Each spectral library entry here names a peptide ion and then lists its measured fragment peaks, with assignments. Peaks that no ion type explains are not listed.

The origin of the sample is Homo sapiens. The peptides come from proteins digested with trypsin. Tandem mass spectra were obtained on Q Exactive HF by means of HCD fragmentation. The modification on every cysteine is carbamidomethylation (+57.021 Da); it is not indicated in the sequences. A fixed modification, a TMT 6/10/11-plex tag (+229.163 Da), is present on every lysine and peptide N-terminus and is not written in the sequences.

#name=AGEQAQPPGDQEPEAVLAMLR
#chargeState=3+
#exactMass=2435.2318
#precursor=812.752
m/z	rel. int. [%]	Annotation
158.092	6	y1-NH3
175.119	43	y1
230.170	76	tag ion
252.135	7	internal-PPG
270.109	32	internal-PGD
271.177	6	y2-NH3
273.212	14	a1
298.140	16	internal-PEA
301.207	31	b1
358.229	17	b2
367.161	19	internal-PPGD
397.207	8	internal-PEAV
398.166	10	internal-PGDQ
459.277	8	a3
487.272	53	b3
490.280	11	y4
495.220	14	internal-PPGDQ
527.209	12	internal-PGDQE
587.335	21	a4
603.365	13	y5
615.330	91	b4
624.262	18	internal-PPGDQE
658.371	28	a5
686.367	66	b5
773.469	29	y7
786.431	42	a6
814.426	71	b6
999.567	100	y9
1128.612	12	y10
1256.667	15	y11
1525.767	7	y14
//
Probability: 0.99